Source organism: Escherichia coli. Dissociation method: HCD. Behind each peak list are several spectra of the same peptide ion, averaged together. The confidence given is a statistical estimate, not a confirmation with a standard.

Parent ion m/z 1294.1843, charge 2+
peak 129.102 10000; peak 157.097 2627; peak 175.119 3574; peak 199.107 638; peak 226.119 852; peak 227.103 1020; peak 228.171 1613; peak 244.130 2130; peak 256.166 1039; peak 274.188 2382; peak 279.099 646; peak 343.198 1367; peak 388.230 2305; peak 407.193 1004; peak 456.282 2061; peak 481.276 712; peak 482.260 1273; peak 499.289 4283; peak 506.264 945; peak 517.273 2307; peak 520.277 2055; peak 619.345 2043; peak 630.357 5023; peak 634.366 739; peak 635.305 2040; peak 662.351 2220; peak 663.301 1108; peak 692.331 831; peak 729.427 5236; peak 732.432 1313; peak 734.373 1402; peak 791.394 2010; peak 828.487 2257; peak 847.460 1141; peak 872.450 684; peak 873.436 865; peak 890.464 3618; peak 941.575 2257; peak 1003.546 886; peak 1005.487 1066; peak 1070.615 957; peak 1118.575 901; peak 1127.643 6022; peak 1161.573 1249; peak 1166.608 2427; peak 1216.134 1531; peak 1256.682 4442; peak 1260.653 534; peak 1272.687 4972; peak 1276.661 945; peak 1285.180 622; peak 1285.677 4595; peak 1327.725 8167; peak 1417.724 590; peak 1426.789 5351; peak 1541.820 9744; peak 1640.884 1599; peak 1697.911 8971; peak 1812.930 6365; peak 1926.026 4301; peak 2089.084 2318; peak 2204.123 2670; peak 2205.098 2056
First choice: [Carbamyl]-LVKDYLDGVDVAEGELVVLENVR - very high
Modifications: carbamylation on the N-terminus
Chemical formula: C114H187N29O39
Calculated mass: 2586.3541 Da
Matched intensity: 84%
Bond coverage: 22 of 22
Stretches of unproven order: none
Annotation: {"175.119": "y1", "274.188": "y2", "388.230": "y3", "517.273": "y4", "630.357": "y5", "729.427": "y6", "828.487": "y7", "941.575": "y8", "1070.615": "y9", "1127.643": "y10", "1256.682": "y11", "1327.725": "y12", "1426.789": "y13", "1541.820": "y14", "1640.884": "y15", "1697.911": "y16", "1812.930": "y17", "1926.026": "y18", "2089.084": "y19", "2204.123": "y20", "1166.608": "y21(2+)", "1216.134": "y22(2+)", "157.097": "b1", "256.166": "b2", "499.289": "b4", "662.351": "b5", "890.464": "b7", "1161.573": "b10", "1260.653": "b11", "481.276": "b4-18", "482.260": "b4-17", "872.450": "b7-18", "873.436": "b7-17", "129.102": "a1", "228.171": "a2", "1285.180": "precursor-18(2+)", "1285.677": "precursor-17(2+)", "244.130": "internal KD", "279.099": "internal DY", "343.198": "internal VKD", "407.193": "internal KDY", "506.264": "internal VKDY", "520.277": "internal KDYL", "2205.098": "y20 isotope"}